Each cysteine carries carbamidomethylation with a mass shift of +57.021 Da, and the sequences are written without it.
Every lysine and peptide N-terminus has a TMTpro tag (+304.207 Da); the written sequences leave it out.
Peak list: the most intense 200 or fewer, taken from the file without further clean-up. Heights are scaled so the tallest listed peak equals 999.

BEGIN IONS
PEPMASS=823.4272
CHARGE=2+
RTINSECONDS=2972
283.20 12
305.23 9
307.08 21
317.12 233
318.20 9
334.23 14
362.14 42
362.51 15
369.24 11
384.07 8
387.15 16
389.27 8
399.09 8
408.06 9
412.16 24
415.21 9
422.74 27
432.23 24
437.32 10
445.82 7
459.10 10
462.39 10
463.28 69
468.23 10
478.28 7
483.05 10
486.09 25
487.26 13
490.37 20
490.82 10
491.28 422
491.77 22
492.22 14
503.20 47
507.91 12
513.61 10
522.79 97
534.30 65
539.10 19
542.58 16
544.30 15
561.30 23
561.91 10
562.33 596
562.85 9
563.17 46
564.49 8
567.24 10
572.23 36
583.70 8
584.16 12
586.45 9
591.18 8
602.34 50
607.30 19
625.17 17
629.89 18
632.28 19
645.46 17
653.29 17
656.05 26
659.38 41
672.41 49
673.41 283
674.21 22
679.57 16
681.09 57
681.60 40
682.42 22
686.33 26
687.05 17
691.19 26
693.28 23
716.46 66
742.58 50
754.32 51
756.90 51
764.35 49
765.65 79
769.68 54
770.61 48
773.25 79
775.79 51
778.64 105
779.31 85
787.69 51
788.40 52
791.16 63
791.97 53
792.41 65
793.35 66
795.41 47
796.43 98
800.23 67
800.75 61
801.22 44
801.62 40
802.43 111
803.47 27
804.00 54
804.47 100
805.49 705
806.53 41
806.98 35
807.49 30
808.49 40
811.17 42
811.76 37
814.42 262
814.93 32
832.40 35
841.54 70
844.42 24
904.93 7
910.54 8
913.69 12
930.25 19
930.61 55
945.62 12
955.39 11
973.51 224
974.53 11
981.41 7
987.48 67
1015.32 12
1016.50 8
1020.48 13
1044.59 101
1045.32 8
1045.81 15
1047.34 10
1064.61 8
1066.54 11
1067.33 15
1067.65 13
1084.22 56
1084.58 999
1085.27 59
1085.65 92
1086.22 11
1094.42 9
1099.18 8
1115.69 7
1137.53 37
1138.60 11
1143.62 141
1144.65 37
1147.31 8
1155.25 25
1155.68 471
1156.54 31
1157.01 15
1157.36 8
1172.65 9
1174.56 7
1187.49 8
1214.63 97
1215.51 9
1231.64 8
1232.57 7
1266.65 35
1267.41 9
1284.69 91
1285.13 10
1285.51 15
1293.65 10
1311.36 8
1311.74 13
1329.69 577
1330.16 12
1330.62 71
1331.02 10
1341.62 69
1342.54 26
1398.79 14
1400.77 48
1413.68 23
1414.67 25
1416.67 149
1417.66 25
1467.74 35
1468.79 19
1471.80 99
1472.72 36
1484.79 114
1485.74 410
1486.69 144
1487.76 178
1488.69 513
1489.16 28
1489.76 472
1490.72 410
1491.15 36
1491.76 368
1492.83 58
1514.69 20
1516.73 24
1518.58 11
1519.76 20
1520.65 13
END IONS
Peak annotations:
y3: 317.12
y4: 432.23
y5: 503.20
y6: 602.34
y7: 673.41
y8: 802.43
y11: 987.48
y12: 1084.58
y13: 1155.68
y14: 1284.69
b2: 491.28
b3: 562.33
b4: 659.38
b5: 716.46
b7: 844.42
b8: 973.51
b9: 1044.59
b10: 1143.62
b11: 1214.63
b12: 1329.69
b13: 1400.77
b14: 1471.80
y13-H2O: 1137.53
y14-H2O: 1266.65
a2: 463.28
a3: 534.30
precursor-H2O(2+): 814.42
y7 iso1: 674.21
y8 iso1: 803.47
b8 iso1: 974.53
b10 iso1: 1144.65
y13 iso1: 1156.54
b11 iso1: 1215.51
b14 iso1: 1472.72
Best candidate: GEAPGGAEAVADAAR (99%)
Formula: C62[13C]7H113N19[15N]2O25; Monoisotopic mass: 1644.8392 Da; Precursor error: +0.4 ppm; Bonds covered: 13 of 14; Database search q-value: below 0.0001; Precursor neutral mass: 1644.840 Da

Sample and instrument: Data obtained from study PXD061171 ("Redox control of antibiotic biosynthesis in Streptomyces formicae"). Sample: Streptomyces formicae. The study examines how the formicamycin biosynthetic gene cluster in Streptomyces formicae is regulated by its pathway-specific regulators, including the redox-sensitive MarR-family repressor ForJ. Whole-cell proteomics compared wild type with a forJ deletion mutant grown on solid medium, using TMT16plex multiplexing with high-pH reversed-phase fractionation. Conditions of this sample: material: whole-cell biomass; medium: SFM agar; time: 5 days growth. Peptides were generated by digestion with trypsin. The peptide ions were fragmented by CID; the mass spectrometer was Orbitrap Eclipse. Fragments were measured at unit resolution, so match them within 0.5 m/z.